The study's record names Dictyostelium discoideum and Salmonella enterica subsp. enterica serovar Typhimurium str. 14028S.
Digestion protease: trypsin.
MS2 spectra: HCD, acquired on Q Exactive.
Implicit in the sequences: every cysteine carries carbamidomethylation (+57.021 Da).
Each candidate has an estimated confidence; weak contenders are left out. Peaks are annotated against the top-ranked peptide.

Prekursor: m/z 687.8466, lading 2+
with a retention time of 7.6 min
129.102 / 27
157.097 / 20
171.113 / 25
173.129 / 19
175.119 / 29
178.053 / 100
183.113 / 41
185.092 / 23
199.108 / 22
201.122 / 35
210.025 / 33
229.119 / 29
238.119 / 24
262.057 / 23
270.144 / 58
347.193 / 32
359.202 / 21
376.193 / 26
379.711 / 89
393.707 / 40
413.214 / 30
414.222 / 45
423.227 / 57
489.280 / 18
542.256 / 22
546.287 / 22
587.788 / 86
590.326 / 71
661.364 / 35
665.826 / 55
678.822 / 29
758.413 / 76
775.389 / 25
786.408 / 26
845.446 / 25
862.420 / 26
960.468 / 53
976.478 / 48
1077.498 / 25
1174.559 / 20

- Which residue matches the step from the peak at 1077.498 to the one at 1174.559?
  Between the peaks lies a gap of 97.061, matching proline (P), for which the residue mass is 97.053.

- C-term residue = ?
  Arginine [R].

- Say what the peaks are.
  - a2, 173.129
- y1, 175.119
- b2-H2O, 183.113
- b2, 201.122
- y3, 359.202
- y11²⁺, 587.788
- y7, 775.389
- y8, 862.420
- y9, 976.478
- y10, 1077.498
- y11, 1174.559

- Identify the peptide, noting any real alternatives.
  {"ISPTNSSSLESPR": "secure"}